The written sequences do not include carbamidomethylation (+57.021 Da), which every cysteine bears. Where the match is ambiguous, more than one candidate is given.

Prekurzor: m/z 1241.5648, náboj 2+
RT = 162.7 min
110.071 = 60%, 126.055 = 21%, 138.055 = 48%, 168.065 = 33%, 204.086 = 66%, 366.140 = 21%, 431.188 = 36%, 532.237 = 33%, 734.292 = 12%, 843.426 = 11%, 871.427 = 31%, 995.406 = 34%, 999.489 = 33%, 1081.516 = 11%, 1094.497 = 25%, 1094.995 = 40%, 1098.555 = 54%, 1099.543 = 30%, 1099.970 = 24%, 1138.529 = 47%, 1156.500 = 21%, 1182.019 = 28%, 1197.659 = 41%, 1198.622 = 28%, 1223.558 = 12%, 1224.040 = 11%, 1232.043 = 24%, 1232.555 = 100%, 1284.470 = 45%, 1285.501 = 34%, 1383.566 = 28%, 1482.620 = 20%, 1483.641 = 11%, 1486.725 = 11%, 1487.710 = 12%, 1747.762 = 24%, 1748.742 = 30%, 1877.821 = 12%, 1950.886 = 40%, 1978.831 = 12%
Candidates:
#1 GILGYTEHQ[Deamidated]VVSSDFNSDTHSST (confidence 0.75)
#2 GILGYTEHQVVSSDFNSDTHSST picked at isotope +1 (confidence 0.15)
The extra dalton could be deamidation or an isotope peak.
Protein: Glyceraldehyde-3-phosphate dehydrogenase (GAPDH, P04406) | Position in protein: 272-294 | Protein's organism: Homo sapiens
Peaks accounted for for the first candidate: 110.071 -> immonium H, 431.188 -> y4, 532.237 -> y5, 734.292 -> y7, 871.427 -> b8, 995.406 -> y9, 1081.516 -> b10-18, 1094.995 -> b20^2, 1099.543 -> b10, 1099.970 -> y20^2, 1138.529 -> b21^2, 1156.500 -> y21^2, 1182.019 -> b22^2, 1198.622 -> b11, 1232.555 -> p-18^2, 1383.566 -> y13, 1482.620 -> y14, 1487.710 -> b14, 1748.742 -> y16, 1950.886 -> b18, 1978.831 -> y18

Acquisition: Source species: Homo sapiens. Recorded for this sample: fraction: 04. The technique used to fragment the peptides was HCD.